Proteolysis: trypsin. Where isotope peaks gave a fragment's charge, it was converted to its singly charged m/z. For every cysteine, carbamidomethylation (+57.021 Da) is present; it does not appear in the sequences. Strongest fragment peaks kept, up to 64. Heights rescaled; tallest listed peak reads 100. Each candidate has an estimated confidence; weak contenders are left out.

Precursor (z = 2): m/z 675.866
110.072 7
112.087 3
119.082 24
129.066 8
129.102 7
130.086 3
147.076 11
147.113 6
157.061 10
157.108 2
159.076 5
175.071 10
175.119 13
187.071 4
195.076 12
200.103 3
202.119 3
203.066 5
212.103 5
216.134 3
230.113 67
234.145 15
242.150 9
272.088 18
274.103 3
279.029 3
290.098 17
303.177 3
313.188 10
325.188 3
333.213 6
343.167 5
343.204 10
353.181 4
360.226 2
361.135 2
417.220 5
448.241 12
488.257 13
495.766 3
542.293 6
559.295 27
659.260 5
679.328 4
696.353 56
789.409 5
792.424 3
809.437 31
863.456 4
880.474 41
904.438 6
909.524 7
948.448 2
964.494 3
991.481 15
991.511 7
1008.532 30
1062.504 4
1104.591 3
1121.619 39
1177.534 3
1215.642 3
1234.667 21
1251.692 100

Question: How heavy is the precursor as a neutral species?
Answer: 1349.717 Da, found by subtracting 1.00728 from the m/z and multiplying the difference by 2.

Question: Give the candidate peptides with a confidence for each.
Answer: TQLQALHAANQR (99%)

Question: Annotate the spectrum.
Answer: 175.119: y(1) +R, 303.177: y(2) +Q, 417.220: y(3) +N, 488.257: y(4) +A, 559.295: y(5) +A, 696.353: y(6) +H, 809.437: y(7) +L, 880.474: y(8) +A, 1008.532: y(9) +Q, 1121.619: y(10) +L, 230.113: b(2) +TQ, 542.293: b(5) +LQA, 157.108: y(1)-H2O, 679.328: y(6)-NH3, 863.456: y(8)-NH3, 991.511: y(9)-NH3, 1104.591: y(10)-NH3, 212.103: b(2)-H2O, 325.188: b(3)-H2O, 202.119: a(2), 200.103: internal QA, 242.150: internal QL, 313.188: internal LQA, 110.072: Imm-H, 112.087: Imm-R-NH3

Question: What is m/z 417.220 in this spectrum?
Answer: Peak m/z 417.220 -> y(3): the last 3 residues (NQR), charge 1+.